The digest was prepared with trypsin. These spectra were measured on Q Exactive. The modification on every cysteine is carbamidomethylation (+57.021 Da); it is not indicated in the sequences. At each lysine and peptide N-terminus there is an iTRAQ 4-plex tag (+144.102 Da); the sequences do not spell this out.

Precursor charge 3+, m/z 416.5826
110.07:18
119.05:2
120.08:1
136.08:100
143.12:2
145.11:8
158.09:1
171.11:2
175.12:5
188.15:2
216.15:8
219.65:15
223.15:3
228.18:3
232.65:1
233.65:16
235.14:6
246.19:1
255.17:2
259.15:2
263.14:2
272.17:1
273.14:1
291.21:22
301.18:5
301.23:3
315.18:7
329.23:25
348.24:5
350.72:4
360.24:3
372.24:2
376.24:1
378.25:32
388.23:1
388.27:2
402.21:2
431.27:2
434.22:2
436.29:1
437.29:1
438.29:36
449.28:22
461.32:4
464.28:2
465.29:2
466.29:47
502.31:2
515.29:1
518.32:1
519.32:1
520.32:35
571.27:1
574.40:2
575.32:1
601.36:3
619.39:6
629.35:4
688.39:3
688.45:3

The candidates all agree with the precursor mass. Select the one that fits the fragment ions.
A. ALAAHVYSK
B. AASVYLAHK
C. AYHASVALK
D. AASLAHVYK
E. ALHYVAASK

Option: E; peptide: ALHYVAASK. The b and y ions that match come to 4 for A, 3 for B, 3 for C, 2 for D and 11 for E.

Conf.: secure, 99%
Peak assignments:
immonium H 110.07
immonium Y 136.08
internal-VA-CO 143.12
whole tag 145.11
internal-VA 171.11
a1 188.15
b1 216.15
b3^2+ 233.65
internal-YV-CO 235.14
internal-YV 263.14
y1 291.21
a2 301.23
b4^2+ 315.18
b2 329.23
y2-H2O 360.24
y2 378.25
y3-H2O 431.27
a3 438.29
y3 449.28
b3 466.29
y4-H2O 502.31
y4 520.32
a4 601.36
y5 619.39
b4 629.35